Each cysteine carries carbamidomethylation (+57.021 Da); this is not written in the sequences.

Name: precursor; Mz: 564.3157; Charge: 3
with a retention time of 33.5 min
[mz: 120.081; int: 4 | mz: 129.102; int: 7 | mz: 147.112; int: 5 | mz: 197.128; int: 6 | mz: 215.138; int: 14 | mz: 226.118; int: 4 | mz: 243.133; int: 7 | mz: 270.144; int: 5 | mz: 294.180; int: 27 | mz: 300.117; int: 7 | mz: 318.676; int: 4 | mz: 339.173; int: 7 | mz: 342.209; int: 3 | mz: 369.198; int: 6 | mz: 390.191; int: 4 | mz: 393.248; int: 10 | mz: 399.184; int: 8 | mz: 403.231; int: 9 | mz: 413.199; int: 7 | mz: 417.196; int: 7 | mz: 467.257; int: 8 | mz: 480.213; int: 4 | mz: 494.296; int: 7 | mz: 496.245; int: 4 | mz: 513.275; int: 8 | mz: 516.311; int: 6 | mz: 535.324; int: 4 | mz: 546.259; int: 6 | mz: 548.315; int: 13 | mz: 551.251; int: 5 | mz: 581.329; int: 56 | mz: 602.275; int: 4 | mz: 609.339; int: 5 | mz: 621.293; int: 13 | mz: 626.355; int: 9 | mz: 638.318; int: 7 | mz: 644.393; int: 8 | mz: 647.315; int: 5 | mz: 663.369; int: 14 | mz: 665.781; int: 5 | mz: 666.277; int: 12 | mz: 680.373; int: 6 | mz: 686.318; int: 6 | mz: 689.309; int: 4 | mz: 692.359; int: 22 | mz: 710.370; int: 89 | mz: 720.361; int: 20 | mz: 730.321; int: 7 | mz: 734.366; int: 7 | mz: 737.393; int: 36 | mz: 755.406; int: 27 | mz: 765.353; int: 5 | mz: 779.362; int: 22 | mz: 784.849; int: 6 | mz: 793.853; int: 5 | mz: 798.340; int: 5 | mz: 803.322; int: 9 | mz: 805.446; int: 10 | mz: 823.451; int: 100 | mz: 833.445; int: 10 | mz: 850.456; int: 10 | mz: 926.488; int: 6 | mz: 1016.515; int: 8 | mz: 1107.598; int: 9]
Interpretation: EINKVNGIIESTVFK, 99%
Elemental formula: C76H127N19O24
Monoisotopic mass: 1689.9301 Da
Error: -2.9 ppm
Explained intensity: 60%
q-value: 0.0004
Residues the ladder does not order: E1-I2, N3-V5, N6-G7
Annotated peaks:
[mz: 120.081; int: 4; label: imm(F) | mz: 129.102; int: 7; label: y1-H2O+ | mz: 147.112; int: 5; label: y1+ | mz: 197.128; int: 6; label: y3++ | mz: 215.138; int: 14; label: a2+ | mz: 226.118; int: 4; label: unassigned | mz: 243.133; int: 7; label: b2+ | mz: 270.144; int: 5; label: unassigned | mz: 294.180; int: 27; label: y2+ | mz: 300.117; int: 7; label: unassigned | mz: 318.676; int: 4; label: unassigned | mz: 339.173; int: 7; label: unassigned | mz: 342.209; int: 3; label: int NKV | mz: 369.198; int: 6; label: b7-H2O++ | mz: 390.191; int: 4; label: unassigned | mz: 393.248; int: 10; label: y3+ | mz: 399.184; int: 8; label: unassigned | mz: 403.231; int: 9; label: unassigned | mz: 413.199; int: 7; label: unassigned | mz: 417.196; int: 7; label: int ESTV | mz: 467.257; int: 8; label: b4-H2O+ | mz: 480.213; int: 4; label: unassigned | mz: 494.296; int: 7; label: y4+ | mz: 496.245; int: 4; label: unassigned | mz: 513.275; int: 8; label: unassigned | mz: 516.311; int: 6; label: unassigned | mz: 535.324; int: 4; label: unassigned | mz: 546.259; int: 6; label: unassigned | mz: 548.315; int: 13; label: unassigned | mz: 551.251; int: 5; label: unassigned | mz: 581.329; int: 56; label: y5+ | mz: 602.275; int: 4; label: unassigned | mz: 609.339; int: 5; label: unassigned | mz: 621.293; int: 13; label: unassigned | mz: 626.355; int: 9; label: unassigned | mz: 638.318; int: 7; label: unassigned | mz: 644.393; int: 8; label: unassigned | mz: 647.315; int: 5; label: unassigned | mz: 663.369; int: 14; label: unassigned | mz: 665.781; int: 5; label: unassigned | mz: 666.277; int: 12; label: unassigned | mz: 680.373; int: 6; label: b6-H2O+ | mz: 686.318; int: 6; label: unassigned | mz: 689.309; int: 4; label: unassigned | mz: 692.359; int: 22; label: y6-H2O+ | mz: 710.370; int: 89; label: y6+ | mz: 720.361; int: 20; label: unassigned | mz: 730.321; int: 7; label: unassigned | mz: 734.366; int: 7; label: unassigned | mz: 737.393; int: 36; label: b7-H2O+ | mz: 755.406; int: 27; label: b7+ | mz: 765.353; int: 5; label: unassigned | mz: 779.362; int: 22; label: unassigned | mz: 784.849; int: 6; label: unassigned | mz: 793.853; int: 5; label: unassigned | mz: 798.340; int: 5; label: unassigned | mz: 803.322; int: 9; label: unassigned | mz: 805.446; int: 10; label: y7-H2O+ | mz: 823.451; int: 100; label: y7+ | mz: 833.445; int: 10; label: unassigned | mz: 850.456; int: 10; label: unassigned | mz: 926.488; int: 6; label: unassigned | mz: 1016.515; int: 8; label: unassigned | mz: 1107.598; int: 9; label: y10+]

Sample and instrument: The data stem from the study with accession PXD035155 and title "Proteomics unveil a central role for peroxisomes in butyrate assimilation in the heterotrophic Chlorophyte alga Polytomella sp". The sample analysed here came from Polytomella sp. SAG 198.80. Recorded for this sample: strain: SAG 198.80; material: cells; medium: HBP medium with butyrate (1 gC/L); time: exponential growth phase. Digested with trypsin. The instrument was Q Exactive HF.